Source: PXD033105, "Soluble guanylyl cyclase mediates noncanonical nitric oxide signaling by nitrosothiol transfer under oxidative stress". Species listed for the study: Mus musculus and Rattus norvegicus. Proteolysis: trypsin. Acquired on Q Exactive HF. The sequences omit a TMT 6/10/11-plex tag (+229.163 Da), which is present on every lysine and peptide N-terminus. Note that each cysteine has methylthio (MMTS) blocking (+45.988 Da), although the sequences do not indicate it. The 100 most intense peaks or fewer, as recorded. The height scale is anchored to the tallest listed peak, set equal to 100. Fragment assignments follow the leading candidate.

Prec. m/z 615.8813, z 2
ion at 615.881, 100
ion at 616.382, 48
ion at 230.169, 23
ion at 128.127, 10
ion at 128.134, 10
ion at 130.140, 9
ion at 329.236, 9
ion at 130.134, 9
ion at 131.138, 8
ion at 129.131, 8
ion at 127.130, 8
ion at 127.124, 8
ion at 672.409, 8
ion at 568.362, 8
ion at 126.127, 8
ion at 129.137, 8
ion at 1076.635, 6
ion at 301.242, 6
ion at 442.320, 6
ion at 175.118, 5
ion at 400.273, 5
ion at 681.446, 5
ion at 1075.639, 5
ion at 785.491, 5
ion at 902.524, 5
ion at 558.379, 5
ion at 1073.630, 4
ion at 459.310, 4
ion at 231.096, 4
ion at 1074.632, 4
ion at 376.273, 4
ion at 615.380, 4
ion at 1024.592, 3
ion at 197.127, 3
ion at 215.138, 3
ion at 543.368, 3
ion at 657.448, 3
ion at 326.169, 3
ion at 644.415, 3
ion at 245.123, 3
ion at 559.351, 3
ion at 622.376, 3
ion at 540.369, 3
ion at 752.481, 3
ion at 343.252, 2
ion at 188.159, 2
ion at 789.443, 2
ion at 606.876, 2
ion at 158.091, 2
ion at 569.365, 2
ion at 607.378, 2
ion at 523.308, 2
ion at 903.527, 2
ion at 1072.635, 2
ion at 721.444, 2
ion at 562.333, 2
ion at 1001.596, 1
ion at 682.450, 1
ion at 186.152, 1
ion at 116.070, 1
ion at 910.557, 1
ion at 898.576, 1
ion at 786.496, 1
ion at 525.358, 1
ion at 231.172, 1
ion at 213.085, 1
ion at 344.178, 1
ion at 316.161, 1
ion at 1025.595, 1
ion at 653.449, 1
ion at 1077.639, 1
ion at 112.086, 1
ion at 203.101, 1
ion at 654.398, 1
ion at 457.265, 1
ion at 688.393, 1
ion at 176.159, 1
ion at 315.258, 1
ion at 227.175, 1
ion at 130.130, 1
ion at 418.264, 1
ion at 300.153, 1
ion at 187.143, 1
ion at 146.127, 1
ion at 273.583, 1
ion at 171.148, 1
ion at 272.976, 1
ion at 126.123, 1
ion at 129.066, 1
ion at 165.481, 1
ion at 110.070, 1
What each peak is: 175.118 [y1+ +R] | 559.351 [y5+] | 688.393 [y6+ +E] | 789.443 [y7+ +T] | 902.524 [y8+ +L] | 329.236 [b1+ +V] | 442.320 [b2+ +L] | 543.368 [b3+ +T] | 672.409 [b4+ +E] | 785.491 [b5+ +I] | 898.576 [b6+ +I] | 158.091 [y1-NH3+] | 245.123 [y2-NH3+] | 316.161 [y3-NH3+] | 525.358 [b3-H2O+] | 654.398 [b4-H2O+] | 301.242 [a1+] | 644.415 [a4+] | 606.876 [precursor-H2O++] | 615.881 [precursor++] | 326.169 [int(LTE-H2O)] | 344.178 [int(LTE)] | 457.265 [int(LTEI)] | 112.086 [imm. R-NH3] | 230.169 [cleaved tag] | 126.123 [reporter ion] | 126.127 [reporter ion] | 127.124 [reporter ion] | 127.130 [reporter ion] | 128.127 [reporter ion] | 128.134 [reporter ion] | 129.131 [reporter ion] | 129.137 [reporter ion] | 130.130 [reporter ion] | 130.134 [reporter ion] | 130.140 [reporter ion] | 131.138 [reporter ion] | 231.172 [cleaved tag M+1] | 607.378 [precursor-H2O++ M+1] | 616.382 [precursor++ M+1] | 786.496 [b5+ M+1] | 903.527 [y8+ M+1]
Best candidate: VLTEIIASR
Confidence: 0.99
Alternative assignments: n/a
Molecular formula: C52[13C]4H100N13[15N]O16
Theoretical neutral mass: 1229.7546 Da
Precursor mass error: -5.3 ppm
Bonds covered: 7 of 8
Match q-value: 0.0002
Measured neutral mass: 1229.748 Da
Likely co-fragmented peptide: LGPALATGNVVVM(ox)K/3 at m/z 615.37, with 376.273 [y1+] | 400.273 [b2+] | 523.308 [y2+] | 568.362 [b4+] | 622.376 [y3+] | 681.446 [b5+] | 721.444 [y4+] | 752.481 [b6+] | 1024.592 [b9+]